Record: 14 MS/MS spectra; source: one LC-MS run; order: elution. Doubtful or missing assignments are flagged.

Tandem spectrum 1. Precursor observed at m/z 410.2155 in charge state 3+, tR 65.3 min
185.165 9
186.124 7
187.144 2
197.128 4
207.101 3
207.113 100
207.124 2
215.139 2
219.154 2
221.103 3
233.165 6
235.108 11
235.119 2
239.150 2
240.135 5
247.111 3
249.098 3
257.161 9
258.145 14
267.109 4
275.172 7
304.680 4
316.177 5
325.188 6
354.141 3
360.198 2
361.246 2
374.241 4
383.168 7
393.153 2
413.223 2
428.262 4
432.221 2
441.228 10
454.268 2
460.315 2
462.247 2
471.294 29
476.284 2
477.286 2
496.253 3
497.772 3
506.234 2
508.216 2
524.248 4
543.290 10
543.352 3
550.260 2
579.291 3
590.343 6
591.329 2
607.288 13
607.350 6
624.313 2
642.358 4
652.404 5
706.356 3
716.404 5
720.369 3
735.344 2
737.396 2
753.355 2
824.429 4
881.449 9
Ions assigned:
197.128	PV internal
207.113	a(2)
207.124	HP-28 internal
235.108	b(2)
235.119	HP internal
249.098	EH-18 internal
257.161	y(2)-18
258.145	y(2)-17
267.109	EH internal
275.172	y(2)
304.680	y(5)^2+
325.188	PVQ internal
354.141	SEH internal
360.198	y(6)-18^2+
374.241	y(3)
432.221	y(8)-18^2+
441.228	y(8)^2+
454.268	y(4)-17
462.247	HPVQ internal
471.294	y(4)
497.772	y(9)^2+
591.329	y(5)-17
720.369	y(6)-17
737.396	y(6)
824.429	y(7)
881.449	y(8)
Best candidate: SFLGSEHPVQK [very strong, 99%]
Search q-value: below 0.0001
Neutral mass: 1227.625 Da

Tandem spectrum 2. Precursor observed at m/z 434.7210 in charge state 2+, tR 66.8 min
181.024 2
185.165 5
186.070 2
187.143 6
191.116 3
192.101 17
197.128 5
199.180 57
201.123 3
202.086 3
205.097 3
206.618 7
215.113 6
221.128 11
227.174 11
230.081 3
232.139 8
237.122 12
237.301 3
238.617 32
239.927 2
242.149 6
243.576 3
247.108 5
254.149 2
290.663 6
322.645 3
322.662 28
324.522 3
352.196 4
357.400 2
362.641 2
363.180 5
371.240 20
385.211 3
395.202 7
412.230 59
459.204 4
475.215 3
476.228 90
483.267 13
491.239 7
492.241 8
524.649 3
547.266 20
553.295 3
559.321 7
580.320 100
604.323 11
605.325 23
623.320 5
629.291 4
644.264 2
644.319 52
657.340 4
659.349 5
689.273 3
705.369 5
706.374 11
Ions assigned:
215.113	y(2)-17
232.139	y(2)
237.122	a(2)
247.108	b(2)-18
363.180	y(3)
491.239	y(4)
604.323	y(5)
705.369	y(6)
Best candidate: YTLQMGR [strong, 90%]
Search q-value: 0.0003
Neutral mass: 867.427 Da

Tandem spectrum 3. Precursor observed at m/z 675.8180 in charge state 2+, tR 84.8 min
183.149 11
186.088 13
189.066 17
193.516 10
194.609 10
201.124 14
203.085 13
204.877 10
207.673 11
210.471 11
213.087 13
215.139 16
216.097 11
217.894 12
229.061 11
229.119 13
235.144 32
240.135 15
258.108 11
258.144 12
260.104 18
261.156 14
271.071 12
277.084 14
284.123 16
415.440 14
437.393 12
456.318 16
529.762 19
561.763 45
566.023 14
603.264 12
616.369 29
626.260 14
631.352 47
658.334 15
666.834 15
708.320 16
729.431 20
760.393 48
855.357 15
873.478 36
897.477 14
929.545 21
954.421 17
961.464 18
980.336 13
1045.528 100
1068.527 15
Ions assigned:
201.124	a(2)
229.119	b(2)
258.144	y(2)-18
529.762	y(10)-64^2+
561.763	y(10)^2+
708.320	y(6)
855.357	y(7)
954.421	y(8)
961.464	y(9)-64
Best candidate: LDPAVM(+15.99)DGLM(+15.99)EK [strong, 90%]
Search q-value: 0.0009
Neutral mass: 1349.621 Da

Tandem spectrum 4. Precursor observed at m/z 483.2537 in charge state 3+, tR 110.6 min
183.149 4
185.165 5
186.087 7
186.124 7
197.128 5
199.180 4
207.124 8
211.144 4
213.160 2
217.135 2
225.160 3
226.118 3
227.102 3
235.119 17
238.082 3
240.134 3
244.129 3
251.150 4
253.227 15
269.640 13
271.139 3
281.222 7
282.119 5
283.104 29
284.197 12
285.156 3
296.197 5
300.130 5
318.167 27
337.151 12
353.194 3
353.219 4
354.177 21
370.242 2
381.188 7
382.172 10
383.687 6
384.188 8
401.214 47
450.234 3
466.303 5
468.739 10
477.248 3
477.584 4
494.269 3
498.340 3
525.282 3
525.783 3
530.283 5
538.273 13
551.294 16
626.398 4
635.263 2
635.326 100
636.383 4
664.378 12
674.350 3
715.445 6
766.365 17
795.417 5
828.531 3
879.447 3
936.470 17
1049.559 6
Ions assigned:
185.165	VL-28 internal
186.087	b(2)
207.124	PH-28 internal
213.160	VL internal
227.102	PE internal
235.119	PH internal
269.640	y(4)^2+
271.139	GNV internal
282.119	b(3)-18
283.104	b(3)-17
284.197	LGL internal
300.130	b(3)
318.167	y(5)^2+
381.188	b(4)-18
382.172	b(4)-17
383.687	y(6)^2+
384.188	y(3)-17
401.214	y(3)
468.739	y(8)^2+
477.248	precursor-18^3+
477.584	precursor-17^3+
494.269	b(5)-18
525.282	y(9)^2+
525.783	y(9)^2+ iso1
538.273	y(4)
551.294	b(6)-18
635.326	y(5)
664.378	b(7)-18
766.365	y(6)
795.417	b(8)-18
879.447	y(7)
936.470	y(8)
1049.559	y(9)
Best candidate: QGNVLGLMPHPER [very strong, 99%]
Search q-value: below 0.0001
Neutral mass: 1446.739 Da

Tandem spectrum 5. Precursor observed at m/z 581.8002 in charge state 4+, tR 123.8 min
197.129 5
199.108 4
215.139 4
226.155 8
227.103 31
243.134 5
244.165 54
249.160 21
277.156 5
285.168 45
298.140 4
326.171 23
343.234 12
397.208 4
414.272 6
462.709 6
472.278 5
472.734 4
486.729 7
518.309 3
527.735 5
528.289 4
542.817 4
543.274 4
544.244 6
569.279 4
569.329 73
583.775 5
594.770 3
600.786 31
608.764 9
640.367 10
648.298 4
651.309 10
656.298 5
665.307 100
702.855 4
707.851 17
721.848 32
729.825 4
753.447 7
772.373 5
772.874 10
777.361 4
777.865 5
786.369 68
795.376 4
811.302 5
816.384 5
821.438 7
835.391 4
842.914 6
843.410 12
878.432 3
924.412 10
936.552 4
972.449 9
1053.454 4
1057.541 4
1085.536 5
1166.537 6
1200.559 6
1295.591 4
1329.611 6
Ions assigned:
197.129	VP internal
199.108	PE-28 internal
215.139	EI-28 internal
226.155	y(2)-18
227.103	PE internal
243.134	EI internal
244.165	y(2)
249.160	a(2)
277.156	b(2)
285.168	y(5)^2+
298.140	APE internal
326.171	PEV internal
343.234	y(3)
397.208	APEV internal
472.278	y(4)
486.729	b(8)^2+
543.274	b(9)^2+
569.329	y(5)
600.786	b(10)^2+
640.367	y(6)
656.298	b(11)-18^2+
665.307	b(11)^2+
721.848	b(12)^2+
753.447	y(7)
777.361	b(13)-18^2+
777.865	b(13)-17^2+
786.369	b(13)^2+
835.391	b(7)
842.914	b(14)^2+
878.432	b(15)^2+
972.449	b(8)
1057.541	a(9)
1085.536	b(9)
1200.559	b(10)
1329.611	b(11)
Best candidate: LYEGTRDHLDEIELAPEVPK [very strong, 99%]
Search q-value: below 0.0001
Neutral mass: 2323.172 Da

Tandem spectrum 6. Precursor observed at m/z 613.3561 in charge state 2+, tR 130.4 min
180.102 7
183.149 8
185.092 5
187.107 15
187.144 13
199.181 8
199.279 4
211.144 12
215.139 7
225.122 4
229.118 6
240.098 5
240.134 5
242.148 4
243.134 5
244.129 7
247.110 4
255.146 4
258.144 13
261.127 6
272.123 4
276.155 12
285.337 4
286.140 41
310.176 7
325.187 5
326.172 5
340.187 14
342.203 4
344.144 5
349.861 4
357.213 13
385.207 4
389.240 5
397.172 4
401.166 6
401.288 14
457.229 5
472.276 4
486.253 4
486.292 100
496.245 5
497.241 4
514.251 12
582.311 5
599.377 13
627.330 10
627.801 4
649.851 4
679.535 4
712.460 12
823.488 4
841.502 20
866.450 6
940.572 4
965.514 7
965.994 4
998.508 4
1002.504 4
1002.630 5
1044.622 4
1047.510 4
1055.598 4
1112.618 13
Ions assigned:
183.149	IP-28 internal
211.144	IP internal
215.139	EL-28 internal
225.122	EL-18 internal
229.118	VE internal
243.134	EL internal
258.144	a(3)
272.123	GDV internal
276.155	y(2)
286.140	b(3)
340.187	PLE internal
342.203	VEL internal
344.144	DVE internal
357.213	a(4)
385.207	b(4)
389.240	y(3)
401.166	GDVE internal
457.229	DVEL internal
486.253	a(5)
486.292	y(4)
496.245	b(5)-18
514.251	b(5)
599.377	y(5)
627.330	b(6)
712.460	y(6)
823.488	y(7)-18
841.502	y(7)
940.572	y(8)
1055.598	y(9)
1112.618	y(10)
Best candidate: IGDVELIPLEK [very strong, 99%]
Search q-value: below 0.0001
Neutral mass: 1224.698 Da

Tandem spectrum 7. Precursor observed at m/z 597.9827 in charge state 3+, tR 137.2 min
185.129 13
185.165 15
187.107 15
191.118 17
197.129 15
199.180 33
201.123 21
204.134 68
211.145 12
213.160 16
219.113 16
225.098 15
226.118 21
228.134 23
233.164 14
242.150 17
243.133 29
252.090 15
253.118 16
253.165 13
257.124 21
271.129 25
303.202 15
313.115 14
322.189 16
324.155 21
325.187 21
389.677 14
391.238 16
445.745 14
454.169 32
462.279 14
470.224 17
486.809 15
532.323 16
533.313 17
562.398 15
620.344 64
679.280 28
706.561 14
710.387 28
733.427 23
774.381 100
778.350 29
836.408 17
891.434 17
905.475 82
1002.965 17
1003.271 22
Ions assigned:
228.134	GGI internal
391.238	y(3)
462.279	y(4)
533.313	y(5)
620.344	y(6)
710.387	b(8)-64
733.427	y(7)
774.381	b(8)
905.475	y(9)
Best candidate: KM(+15.99)IDVGGGIGDISAAMLK [strong, 90%]
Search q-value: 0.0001
Neutral mass: 1790.926 Da

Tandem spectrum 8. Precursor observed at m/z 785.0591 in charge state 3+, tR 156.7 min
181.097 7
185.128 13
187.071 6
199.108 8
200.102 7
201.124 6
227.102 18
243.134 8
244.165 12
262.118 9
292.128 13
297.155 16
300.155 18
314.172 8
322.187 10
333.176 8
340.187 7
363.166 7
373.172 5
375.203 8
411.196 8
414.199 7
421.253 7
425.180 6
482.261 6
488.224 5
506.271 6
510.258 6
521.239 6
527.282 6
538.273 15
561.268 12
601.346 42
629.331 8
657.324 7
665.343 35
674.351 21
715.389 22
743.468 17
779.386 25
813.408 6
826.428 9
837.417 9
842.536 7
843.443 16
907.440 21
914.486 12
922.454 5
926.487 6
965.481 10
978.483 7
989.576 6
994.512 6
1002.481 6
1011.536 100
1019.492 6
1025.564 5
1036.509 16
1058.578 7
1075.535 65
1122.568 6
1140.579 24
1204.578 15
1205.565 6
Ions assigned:
185.128	b(2)
297.155	PAQ internal
300.155	b(3)
314.172	AIE internal
322.187	y(2)
333.176	y(5)^2+
340.187	IEP internal
363.166	YQA internal
375.203	LNF internal
411.196	PAQN internal
414.199	ADLN internal
421.253	y(3)
425.180	NFY internal
506.271	y(9)-64^2+
510.258	b(5)-17
527.282	b(5)
538.273	y(9)^2+
601.346	y(5)-64
657.324	b(6)-17
665.343	y(5)
674.351	b(6)
715.389	y(6)-64
779.386	y(6)
837.417	b(7)
843.443	y(7)-64
907.440	y(7)
914.486	y(8)-64
965.481	b(8)
978.483	y(8)
1011.536	y(9)-64
1019.492	b(9)-17
1036.509	b(9)
1075.535	y(9)
1140.579	y(10)-64
1204.578	y(10)
Best candidate: LADLNFYQAIEPAQNPM(+15.99)VFR [very strong, 99%]
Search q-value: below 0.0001
Neutral mass: 2352.155 Da

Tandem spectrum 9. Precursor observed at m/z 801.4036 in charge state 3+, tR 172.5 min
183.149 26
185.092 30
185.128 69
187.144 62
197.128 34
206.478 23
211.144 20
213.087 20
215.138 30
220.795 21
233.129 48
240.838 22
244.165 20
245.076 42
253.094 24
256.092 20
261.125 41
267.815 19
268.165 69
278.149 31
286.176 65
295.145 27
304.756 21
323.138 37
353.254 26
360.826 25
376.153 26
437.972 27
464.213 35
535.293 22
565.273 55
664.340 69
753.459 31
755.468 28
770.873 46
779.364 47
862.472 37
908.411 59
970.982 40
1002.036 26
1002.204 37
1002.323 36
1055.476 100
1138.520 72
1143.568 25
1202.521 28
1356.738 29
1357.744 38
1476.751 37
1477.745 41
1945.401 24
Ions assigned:
185.128	b(2)
268.165	b(3)-18
286.176	b(3)
464.213	YGKD internal
565.273	y(4)
664.340	y(5)
770.873	y(12)^2+
779.364	y(6)
862.472	b(8)
908.411	y(7)
1055.476	y(8)
1138.520	y(9)-64
1202.521	y(9)
1476.751	y(12)-64
1477.745	y(12)-64 iso1
Best candidate: ALTLYGKDPLKM(+15.99)FEDVFNER [strong, 90%]
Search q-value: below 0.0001
Neutral mass: 2401.189 Da

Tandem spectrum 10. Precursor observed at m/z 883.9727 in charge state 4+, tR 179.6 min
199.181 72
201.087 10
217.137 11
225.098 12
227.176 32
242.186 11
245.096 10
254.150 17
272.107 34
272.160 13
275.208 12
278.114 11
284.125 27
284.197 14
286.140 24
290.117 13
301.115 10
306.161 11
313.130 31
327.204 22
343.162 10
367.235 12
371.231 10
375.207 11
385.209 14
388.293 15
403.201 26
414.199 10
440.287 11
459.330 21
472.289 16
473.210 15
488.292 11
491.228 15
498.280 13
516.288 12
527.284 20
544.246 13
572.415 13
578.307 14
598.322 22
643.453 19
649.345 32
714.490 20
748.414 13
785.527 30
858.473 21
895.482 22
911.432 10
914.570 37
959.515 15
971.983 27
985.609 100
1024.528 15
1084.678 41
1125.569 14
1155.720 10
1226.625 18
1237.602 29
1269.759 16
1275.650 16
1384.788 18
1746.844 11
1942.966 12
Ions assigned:
199.181	a(2)
201.087	AE internal
227.176	b(2)
242.186	LK internal
245.096	PM(+15.99) internal
254.150	LGT-18 internal
272.107	GTM-18 internal
272.160	LGT internal
275.208	y(2)
278.114	YN internal
284.197	b(3)
290.117	GTM internal
301.115	ADN internal
327.204	AAAL internal
343.162	AEAA internal
367.235	b(4)-18
388.293	y(3)
403.201	LGTM internal
459.330	y(4)
473.210	PM(+15.99)ID internal
488.292	a(5)
498.280	b(5)-18
516.288	b(5)
544.246	PM(+15.99)IDA internal
572.415	y(5)
643.453	y(6)
714.490	y(7)
785.527	y(8)
914.570	y(9)
985.609	y(10)
1084.678	y(11)
1155.720	y(12)
1269.759	y(13)
1384.788	y(14)
Best candidate: ILGTMLGGYNVKPM(+15.99)IDALSSADNAVAEAAALALKK [strong, 90%]
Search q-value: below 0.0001
Neutral mass: 3531.862 Da

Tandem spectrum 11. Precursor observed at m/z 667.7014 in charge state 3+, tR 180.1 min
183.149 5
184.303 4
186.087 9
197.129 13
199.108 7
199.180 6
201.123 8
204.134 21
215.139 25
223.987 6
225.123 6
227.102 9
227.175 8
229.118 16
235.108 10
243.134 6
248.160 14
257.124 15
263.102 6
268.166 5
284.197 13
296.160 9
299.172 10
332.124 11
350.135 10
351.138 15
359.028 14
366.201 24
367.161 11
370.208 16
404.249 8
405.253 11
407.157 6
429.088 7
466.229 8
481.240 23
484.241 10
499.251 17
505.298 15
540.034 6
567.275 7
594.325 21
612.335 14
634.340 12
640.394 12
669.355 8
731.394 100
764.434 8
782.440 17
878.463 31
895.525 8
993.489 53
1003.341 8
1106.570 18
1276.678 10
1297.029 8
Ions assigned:
186.087	GQ internal
199.108	PE-28 internal
199.180	LI-28 internal
201.123	TV internal
215.139	a(2)
225.123	b(2)-18
227.102	PE internal
227.175	LI internal
229.118	LD internal
235.108	DF-28 internal
243.134	b(2)
248.160	y(2)
257.124	AGQ internal
263.102	DF internal
284.197	LIG internal
296.160	b(3)-18
299.172	GQL internal
366.201	y(7)^2+
370.208	LAGQ internal
481.240	b(5)-18
484.241	PEGTV internal
499.251	b(5)
505.298	y(5)
594.325	b(6)-18
612.335	b(6)
634.340	y(6)
731.394	y(7)
764.434	b(8)-18
782.440	b(8)
878.463	y(8)
895.525	b(9)
993.489	y(9)
1106.570	y(10)
1276.678	y(12)
Best candidate: ELAGQLIGLLDFPEGTVTK [very strong, 99%]
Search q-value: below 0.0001
Neutral mass: 2000.082 Da

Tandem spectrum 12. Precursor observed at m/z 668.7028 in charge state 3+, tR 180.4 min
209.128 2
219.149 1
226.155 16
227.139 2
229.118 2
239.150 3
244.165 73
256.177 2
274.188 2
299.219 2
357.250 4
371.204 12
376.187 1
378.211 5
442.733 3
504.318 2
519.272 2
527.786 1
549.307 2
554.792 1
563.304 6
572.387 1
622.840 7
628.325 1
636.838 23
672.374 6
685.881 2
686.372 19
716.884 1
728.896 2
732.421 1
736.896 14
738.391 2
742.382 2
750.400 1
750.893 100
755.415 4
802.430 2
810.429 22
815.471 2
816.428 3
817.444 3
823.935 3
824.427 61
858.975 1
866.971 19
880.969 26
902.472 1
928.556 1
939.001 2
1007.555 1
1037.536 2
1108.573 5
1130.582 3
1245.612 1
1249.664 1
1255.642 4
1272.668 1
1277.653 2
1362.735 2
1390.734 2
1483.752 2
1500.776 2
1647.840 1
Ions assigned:
226.155	y(2)-18
227.139	y(2)-17
229.118	DI internal
239.150	b(2)-17
244.165	y(2)
256.177	b(2)
357.250	y(3)
371.204	b(3)
376.187	FVE internal
378.211	b(6)^2+
442.733	b(7)^2+
504.318	y(4)
519.272	b(9)-17^2+
527.786	b(9)^2+
554.792	b(10)-17^2+
563.304	b(10)^2+
628.325	b(11)-17^2+
636.838	b(11)^2+
686.372	b(12)^2+
732.421	y(6)
738.391	b(6)-17
742.382	b(13)-17^2+
750.893	b(13)^2+
755.415	b(6)
817.444	y(14)^2+
824.427	b(14)^2+
880.969	b(15)^2+
1007.555	y(9)
1037.536	b(9)-17
1108.573	b(10)-17
1255.642	b(11)-17
1272.668	b(11)
1483.752	b(13)-17
1500.776	b(13)
1647.840	b(14)
Best candidate: VRDIRDELGAFVEFLPK [very strong, 99%]
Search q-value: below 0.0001
Neutral mass: 2003.087 Da

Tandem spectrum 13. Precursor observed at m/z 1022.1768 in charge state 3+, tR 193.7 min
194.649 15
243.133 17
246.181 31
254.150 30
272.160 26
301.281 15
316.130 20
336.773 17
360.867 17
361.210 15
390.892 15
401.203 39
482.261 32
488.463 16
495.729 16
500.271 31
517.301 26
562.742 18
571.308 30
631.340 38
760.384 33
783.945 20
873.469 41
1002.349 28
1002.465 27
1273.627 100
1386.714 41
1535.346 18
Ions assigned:
243.133	IE internal
246.181	y(2)
254.150	b(3)-18
272.160	b(3)
316.130	WE internal
361.210	y(3)
401.203	b(4)
482.261	b(5)-18
500.271	b(5)
517.301	y(5)
571.308	b(6)
631.340	y(6)
760.384	y(7)
873.469	y(8)
1273.627	y(12)
1386.714	y(13)
Best candidate: ASIEVAIATWEWGTYLGEDVLENGVDVK [strong, 90%]
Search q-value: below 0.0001
Neutral mass: 3063.509 Da

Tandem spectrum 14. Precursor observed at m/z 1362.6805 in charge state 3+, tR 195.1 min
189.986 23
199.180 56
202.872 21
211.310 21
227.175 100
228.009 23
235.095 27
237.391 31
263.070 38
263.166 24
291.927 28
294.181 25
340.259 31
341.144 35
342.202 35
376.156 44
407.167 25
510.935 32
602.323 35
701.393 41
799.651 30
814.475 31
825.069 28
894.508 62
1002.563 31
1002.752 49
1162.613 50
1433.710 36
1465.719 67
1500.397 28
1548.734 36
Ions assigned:
199.180	a(2)
227.175	b(2)
294.181	y(2)
340.259	b(3)
341.144	PEN internal
342.202	ILD internal
376.156	LDM(+15.99) internal
814.475	b(7)
894.508	y(8)
Best candidate: LLILDM(+15.99)VIDDPENPNFDYLSHYILGAGM(+15.99)PFSVLGFK [weak, 60%]
Neutral mass: 4085.020 Da

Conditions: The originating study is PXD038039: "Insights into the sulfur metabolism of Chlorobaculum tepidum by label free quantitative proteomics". The specimen is from Chlorobaculum tepidum TLS. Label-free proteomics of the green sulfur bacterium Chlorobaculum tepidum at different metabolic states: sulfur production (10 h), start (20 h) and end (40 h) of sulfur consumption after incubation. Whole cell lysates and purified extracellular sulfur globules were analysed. Experimental condition: material: whole cell lysate; time: 40 hours post incubation. The sample was digested using trypsin. The peptide ions were fragmented by HCD.